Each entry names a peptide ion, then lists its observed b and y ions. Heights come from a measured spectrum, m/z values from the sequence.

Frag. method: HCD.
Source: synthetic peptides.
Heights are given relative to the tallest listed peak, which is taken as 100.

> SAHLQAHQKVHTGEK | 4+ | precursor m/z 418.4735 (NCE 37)
147.113	87	y1
159.076	69	b2
276.155	10	y2
286.145	8	y5 2+
296.135	81	b3
333.177	60	y3
355.193	6	y9 3+
409.219	25	b4
413.223	11	b11 3+
434.225	100	y4
532.286	25	y9 2+
537.278	25	b5
567.804	15	y10 2+
571.283	40	y5
608.315	23	b6
670.352	29	y6
745.374	9	b7
798.447	20	y7
926.505	6	y8

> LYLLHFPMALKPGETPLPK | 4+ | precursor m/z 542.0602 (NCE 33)
147.113	19	y1
244.166	77	y2
277.155	32	b2
419.737	57	y8 2+
454.302	12	y4
460.264	16	y13 3+
483.785	19	y9 2+
508.275	11	b8 2+
554.973	33	y15 3+
575.845	11	y11 2+
630.362	15	y17 3+
684.717	26	y18 3+
689.892	65	y13 2+
741.414	15	y7
763.426	30	y14 2+
831.955	16	y15 2+
838.467	100	y8
888.497	26	y16 2+
1086.580	9	b9

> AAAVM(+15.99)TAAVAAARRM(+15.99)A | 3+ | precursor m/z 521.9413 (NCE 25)
143.081	25	b2
214.119	24	b3
313.187	7	b4
393.191	5	y3
460.222	3	b5
466.758	3	y9 2+
502.277	9	y10 2+
552.801	33	y11 2+
561.270	25	b6
626.318	100	y12 2+
675.853	47	y13 2+
691.367	2	y6
711.371	67	y14 2+
746.890	8	y15 2+

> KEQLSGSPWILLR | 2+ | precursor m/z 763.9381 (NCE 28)
175.119	20	y1
258.145	13	b2
288.203	9	y2
386.203	16	b3
399.255	4	y6 2+
401.287	18	y3
499.287	23	b4
514.371	5	y4
586.320	16	b5
635.369	5	y11 2+
643.341	8	b6
699.891	6	y12 2+
730.373	18	b7
797.503	56	y6
884.535	19	y7
941.557	54	y8
1013.505	4	b9
1028.589	100	y9
1126.589	7	b10
1141.673	46	y10
1239.673	4	b11
1269.731	37	y11
1352.757	6	b12
1398.774	26	y12

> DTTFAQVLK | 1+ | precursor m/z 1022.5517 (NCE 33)
147.113	21	y1
217.082	6	b2
260.197	28	y2
318.130	24	b3
359.265	34	y3
465.198	45	b4
487.324	31	y4
536.235	100	b5
558.361	31	y5
664.294	56	b6
705.429	14	y6
763.362	43	b7
806.477	10	y7
876.446	4	b8
907.525	8	y8

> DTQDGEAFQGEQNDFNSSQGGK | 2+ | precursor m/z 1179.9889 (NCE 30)
147.113	5	y1
204.134	21	y2
217.082	6	b2
261.156	96	y3
345.140	12	b3
389.214	24	y4
460.167	5	b4
476.246	65	y5
517.189	6	b5
563.278	75	y6
646.231	17	b6
677.321	65	y7
717.269	31	b7
748.324	4	y14 2+
824.390	65	y8
864.337	25	b8
939.417	39	y9
992.396	6	b9
1053.460	64	y10
1181.518	36	y11
1310.561	19	y12
1367.582	100	y13
1495.641	31	y14
1642.709	22	y15

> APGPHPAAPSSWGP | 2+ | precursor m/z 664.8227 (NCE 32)
116.071	59	y1
169.097	1	b2
173.092	100	y2
226.119	2	b3
350.182	1	b8 2+
359.171	7	y3
398.709	2	b9 2+
442.225	3	b10 2+
460.230	14	b5
485.741	3	b11 2+
557.283	3	b6
578.780	1	b12 2+
607.291	6	b13 2+
628.320	11	b7
630.288	4	y6
699.357	27	b8
883.442	11	b10
970.474	32	b11
1156.553	35	b12
1213.575	21	b13

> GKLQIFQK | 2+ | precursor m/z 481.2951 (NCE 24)
147.113	20	y1
186.124	58	b2
275.171	9	y2
299.208	16	b3
344.213	1	b6 2+
388.737	3	y6 2+
408.242	1	b7 2+
422.240	23	y3
427.266	7	b4
452.784	11	y7 2+
535.324	24	y4
540.350	13	b5
663.382	41	y5
687.419	10	b6
776.466	100	y6
815.477	14	b7